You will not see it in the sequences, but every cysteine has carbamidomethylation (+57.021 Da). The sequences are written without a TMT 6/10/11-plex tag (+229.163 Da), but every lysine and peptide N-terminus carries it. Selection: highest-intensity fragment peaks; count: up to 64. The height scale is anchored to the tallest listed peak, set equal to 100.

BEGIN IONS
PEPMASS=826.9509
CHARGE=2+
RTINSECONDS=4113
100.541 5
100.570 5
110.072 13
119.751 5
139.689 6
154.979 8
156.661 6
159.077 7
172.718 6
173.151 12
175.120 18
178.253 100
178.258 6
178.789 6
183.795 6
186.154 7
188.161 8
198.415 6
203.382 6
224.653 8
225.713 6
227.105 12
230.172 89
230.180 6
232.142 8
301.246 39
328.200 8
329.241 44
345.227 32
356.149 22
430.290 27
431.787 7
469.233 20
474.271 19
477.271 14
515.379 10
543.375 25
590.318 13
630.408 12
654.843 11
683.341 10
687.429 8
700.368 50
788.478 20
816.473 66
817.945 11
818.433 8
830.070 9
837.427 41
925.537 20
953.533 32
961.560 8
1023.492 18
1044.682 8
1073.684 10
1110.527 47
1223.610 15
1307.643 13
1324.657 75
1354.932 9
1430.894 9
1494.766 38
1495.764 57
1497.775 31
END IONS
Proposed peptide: VTLSGEHPEELGR (99%)
Precursor mass error: +8.5 ppm
Bonds covered: 11 of 12
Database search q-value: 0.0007
Protein match: Porphobilinogen deaminase (hemC, B8G2M2)
Protein positions: 272-284
Organism: Desulfitobacterium hafniense
Peaks accounted for: [(110.072, "imm. H"), (175.120, "y1"), (227.105, "internal PE"), (230.172, "intact tag"), (232.142, "y2"), (301.246, "a1"), (328.200, "y3-NH3"), (329.241, "b1"), (345.227, "y3"), (356.149, "internal PEE"), (430.290, "b2"), (469.233, "internal PEEL"), (474.271, "y4"), (477.271, "b7++"), (515.379, "a3"), (543.375, "b3"), (590.318, "b9++"), (630.408, "b4"), (654.843, "b10++"), (683.341, "y6-NH3"), (687.429, "b5"), (700.368, "y6"), (788.478, "a6"), (816.473, "b6"), (817.945, "precursor-H2O++"), (818.433, "precursor-NH3++"), (837.427, "y7"), (925.537, "a7"), (953.533, "b7"), (1023.492, "y9"), (1110.527, "y10"), (1223.610, "y11"), (1307.643, "y12-NH3"), (1324.657, "y12")]

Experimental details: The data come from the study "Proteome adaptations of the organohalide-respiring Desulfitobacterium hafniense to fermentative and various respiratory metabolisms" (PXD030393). The origin of the sample is Desulfitobacterium hafniense DCB-2. Recorded for this sample: strain: DCB-2; material: cells; extract: OFF-Gel peptide fraction; fraction: 03. Digestion: trypsin. These are HCD spectra acquired on Orbitrap Fusion Lumos.